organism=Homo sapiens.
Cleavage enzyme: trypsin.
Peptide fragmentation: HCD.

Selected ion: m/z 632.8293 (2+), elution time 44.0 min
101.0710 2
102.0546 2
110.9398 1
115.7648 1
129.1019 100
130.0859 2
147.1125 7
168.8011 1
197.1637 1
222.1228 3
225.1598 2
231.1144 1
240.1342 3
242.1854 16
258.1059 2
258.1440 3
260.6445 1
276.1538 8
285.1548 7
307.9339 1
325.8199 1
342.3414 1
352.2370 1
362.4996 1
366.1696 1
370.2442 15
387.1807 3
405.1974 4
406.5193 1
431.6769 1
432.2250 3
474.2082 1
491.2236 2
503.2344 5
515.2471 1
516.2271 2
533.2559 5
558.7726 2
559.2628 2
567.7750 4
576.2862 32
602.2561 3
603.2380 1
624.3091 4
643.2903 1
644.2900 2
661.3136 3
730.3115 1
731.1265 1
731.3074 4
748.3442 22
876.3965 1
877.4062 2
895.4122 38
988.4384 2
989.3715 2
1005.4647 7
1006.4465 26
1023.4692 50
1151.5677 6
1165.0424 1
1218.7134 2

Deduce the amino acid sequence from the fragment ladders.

The precursor ion at m/z 632.8293 carries charge 2+, so its neutral mass is 1263.644 Da.

y series read C-terminus first; origin at water plus a proton (19.018):
y1 147.1125: +128.0947 = K
y2 276.1538: +129.0413 = E
y3 405.1974: +129.0436 = E
y4 533.2559: +128.0585 = Q
y5 661.3136: +128.0577 = Q
y6 748.3442: +87.0306 = S
y7 895.4122: +147.0680 = F
y8 1023.4692: +128.0570 = Q
y9 1151.5677: +128.0985 = K
Step from the last y ion to MH+: 113.08 = L/I

Stepping through the b ions from the N-terminus, beginning from a proton (1.007):
b2 242.1854: +241.1781 = a gap that may be K + L/I (this step gives no order)
b3 370.2442: +128.0588 = Q

Result: IKQFSQQEEK, 1263.646 Da (calculated). Telling L from I takes more than these masses.

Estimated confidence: very strong, 99%
Peaks accounted for: 101.0710 (immonium Q), 102.0546 (immonium E), 129.1019 (y1-H2O+), 130.0859 (y1-NH3+), 147.1125 (y1+), 225.1598 (b2-NH3+), 242.1854 (b2+), 258.1059 (internal QE), 258.1440 (y2-H2O+), 276.1538 (y2+), 352.2370 (b3-H2O+), 370.2442 (b3+), 405.1974 (y3+), 491.2236 (internal QFSQ), 503.2344 (y8-H2O++), 515.2471 (y4-H2O+), 516.2271 (y4-NH3+), 533.2559 (y4+), 567.7750 (y9-NH3++), 576.2862 (y9++), 624.3091 (parent-NH3++), 644.2900 (y5-NH3+), 661.3136 (y5+), 748.3442 (y6+), 877.4062 (y7-H2O+), 895.4122 (y7+), 1005.4647 (y8-H2O+), 1006.4465 (y8-NH3+), 1023.4692 (y8+), 1151.5677 (y9+)